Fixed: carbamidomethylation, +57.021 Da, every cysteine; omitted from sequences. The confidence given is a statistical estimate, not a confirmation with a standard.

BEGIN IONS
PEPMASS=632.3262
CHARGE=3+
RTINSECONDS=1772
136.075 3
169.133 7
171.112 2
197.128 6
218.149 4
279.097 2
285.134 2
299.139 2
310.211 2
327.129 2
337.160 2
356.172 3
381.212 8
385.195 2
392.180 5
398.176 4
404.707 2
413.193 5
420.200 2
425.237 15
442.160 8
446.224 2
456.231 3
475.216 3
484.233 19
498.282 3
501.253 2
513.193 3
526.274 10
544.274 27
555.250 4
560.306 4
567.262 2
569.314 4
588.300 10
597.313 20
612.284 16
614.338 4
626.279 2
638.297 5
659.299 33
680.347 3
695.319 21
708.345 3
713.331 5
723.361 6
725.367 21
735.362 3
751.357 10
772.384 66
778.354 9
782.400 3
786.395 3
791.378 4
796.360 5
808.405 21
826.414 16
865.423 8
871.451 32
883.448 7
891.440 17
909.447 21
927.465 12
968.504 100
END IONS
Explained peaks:
  136.08 Imm-Y
  169.13 internal-PV-CO
  171.11 b2
  197.13 internal-PV
  218.15 y2
  279.10 internal-DY
  285.13 internal-FH
  310.21 internal-PVI
  337.16 internal-HAQ
  356.17 internal-AFH
  381.21 y3
  392.18 internal-IDY
  404.71 b8-H2O²⁺
  413.19 internal-GAFH
  425.24 internal-PVID
  442.16 internal-DYY
  498.28 a5
  513.19 internal-DYYA
  526.27 b5
  544.27 y4
  569.31 a6
  588.30 internal-PVIDY
  597.31 b6
  659.30 y5
  708.35 b7-NH3
  725.37 b7
  751.36 internal-PVIDYY
  772.38 y6
  808.41 b8-H2O
  826.41 b8
  871.45 y7
  891.44 y16²⁺
  909.45 b9-H2O
  927.47 b9
  968.50 y8
Possible identities:
1. LGAFHAQTTPVIDYYAK	confident
PTMs: none
Molecular formula: C89H131N21O25
Precursor error: -3.0 ppm
Explained intensity: 77%
Bond coverage: 13 of 16
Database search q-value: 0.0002
Protein match: adenylate kinase (PPAR00522_LOCUS13274, A0A7S0V1Q0)
Location: 200-216
Precursor neutral mass: 1893.957 Da
Residues whose order the peaks leave open: A3-H5, A16-K17

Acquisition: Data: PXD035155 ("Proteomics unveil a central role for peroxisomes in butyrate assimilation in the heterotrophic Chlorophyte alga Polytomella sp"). Species of origin: Polytomella sp. SAG 198.80. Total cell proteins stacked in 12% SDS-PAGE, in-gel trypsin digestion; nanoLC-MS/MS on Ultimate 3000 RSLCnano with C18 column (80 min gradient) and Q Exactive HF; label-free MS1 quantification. Conditions of this sample: strain: SAG 198.80; material: cells; medium: HBP medium with butyrate (1 gC/L); time: exponential growth phase. Cleavage enzyme: trypsin. Note that the instrument was Q Exactive HF.